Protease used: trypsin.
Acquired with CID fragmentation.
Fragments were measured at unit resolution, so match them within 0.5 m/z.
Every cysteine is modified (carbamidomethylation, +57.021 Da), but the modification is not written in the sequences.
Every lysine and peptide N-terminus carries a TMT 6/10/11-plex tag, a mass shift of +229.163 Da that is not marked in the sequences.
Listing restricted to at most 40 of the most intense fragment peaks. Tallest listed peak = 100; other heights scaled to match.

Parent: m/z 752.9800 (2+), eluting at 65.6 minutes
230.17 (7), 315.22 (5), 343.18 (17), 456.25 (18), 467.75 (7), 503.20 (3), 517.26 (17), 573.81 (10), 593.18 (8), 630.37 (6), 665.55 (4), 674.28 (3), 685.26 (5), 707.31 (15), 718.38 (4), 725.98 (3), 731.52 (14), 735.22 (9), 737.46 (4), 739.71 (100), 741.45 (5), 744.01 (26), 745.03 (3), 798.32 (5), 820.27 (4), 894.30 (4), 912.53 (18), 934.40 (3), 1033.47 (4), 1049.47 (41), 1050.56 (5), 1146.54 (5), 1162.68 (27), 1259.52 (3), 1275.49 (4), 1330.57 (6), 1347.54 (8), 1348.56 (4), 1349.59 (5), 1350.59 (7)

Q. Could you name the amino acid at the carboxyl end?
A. Arginine [R].

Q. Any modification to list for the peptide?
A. No, none.

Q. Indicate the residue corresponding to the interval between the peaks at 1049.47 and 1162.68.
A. Between the peaks lies a gap of 113.21, matching leucine or isoleucine (L/I), for which the residue mass is 113.08.

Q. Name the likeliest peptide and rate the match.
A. LIHNLNVILAR (firm, 99%)

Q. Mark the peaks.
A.
1049.47 → y_9+
1162.68 → y_10+
744.01 → precursor-H2O++
912.53 → y_8+
456.25 → b_2+
517.26 → b_7++
343.18 → b_1+
707.31 → b_4+
573.81 → b_8++
593.18 → b_3+
467.75 → b_6++
1330.57 → b_10+
630.37 → b_9++
1146.54 → b_8+
798.32 → y_7+
685.26 → y_6+
1050.56 → y_9+ 13C
315.22 → a_1+
1033.47 → b_7+
820.27 → b_5+
1259.52 → b_9+
934.40 → b_6+